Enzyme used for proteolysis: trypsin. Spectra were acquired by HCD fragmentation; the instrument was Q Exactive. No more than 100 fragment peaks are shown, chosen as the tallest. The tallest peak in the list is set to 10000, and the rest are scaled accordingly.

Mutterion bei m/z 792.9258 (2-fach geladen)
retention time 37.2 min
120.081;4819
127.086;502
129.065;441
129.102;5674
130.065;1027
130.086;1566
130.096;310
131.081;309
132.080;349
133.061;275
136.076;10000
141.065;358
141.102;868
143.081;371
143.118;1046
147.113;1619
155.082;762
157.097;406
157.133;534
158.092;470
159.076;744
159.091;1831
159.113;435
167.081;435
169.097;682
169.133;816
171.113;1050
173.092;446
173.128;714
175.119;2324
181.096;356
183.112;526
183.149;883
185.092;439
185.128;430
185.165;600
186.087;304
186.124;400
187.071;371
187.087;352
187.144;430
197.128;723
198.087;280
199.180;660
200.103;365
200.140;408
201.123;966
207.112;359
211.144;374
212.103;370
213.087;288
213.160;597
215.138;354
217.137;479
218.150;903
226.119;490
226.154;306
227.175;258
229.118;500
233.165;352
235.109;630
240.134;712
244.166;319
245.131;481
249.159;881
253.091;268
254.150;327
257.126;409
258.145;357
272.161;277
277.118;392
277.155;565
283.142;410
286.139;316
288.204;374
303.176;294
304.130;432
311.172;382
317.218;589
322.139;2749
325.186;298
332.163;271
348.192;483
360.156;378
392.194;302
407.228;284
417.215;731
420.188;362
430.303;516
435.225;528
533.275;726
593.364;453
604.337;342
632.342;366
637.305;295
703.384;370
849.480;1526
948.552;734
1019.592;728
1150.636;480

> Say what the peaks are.
147.11 → y1+
218.15 → y2+
317.22 → y3+
430.30 → y4+
593.36 → y5+
849.48 → y9+
948.55 → y10+
1019.59 → y11+
1150.64 → y12+
159.08 → b2+
322.14 → b3+
435.23 → b4+
637.31 → b6+
129.10 → y1-H2O+
130.09 → y1-NH3+
200.14 → y2-H2O+
201.12 → y2-NH3+
141.07 → b2-H2O+
304.13 → b3-H2O+
417.22 → b4-H2O+
131.08 → a2+
407.23 → a4+
186.09 → internal-GGA
200.10 → internal-GAA
257.13 → internal-GGAA
348.19 → internal-AYL
136.08 → Imm-Y

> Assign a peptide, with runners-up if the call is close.
SAYLMAVGGAAYLVAK
Confidence: 0.99

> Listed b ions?
b2, b3, b4 and b6.

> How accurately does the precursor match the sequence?
Calculation gives m/z 792.9264, hence an error of -0.7 ppm.

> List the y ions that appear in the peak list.
y1, y2, y3, y4, y5, y9, y10, y11 and y12.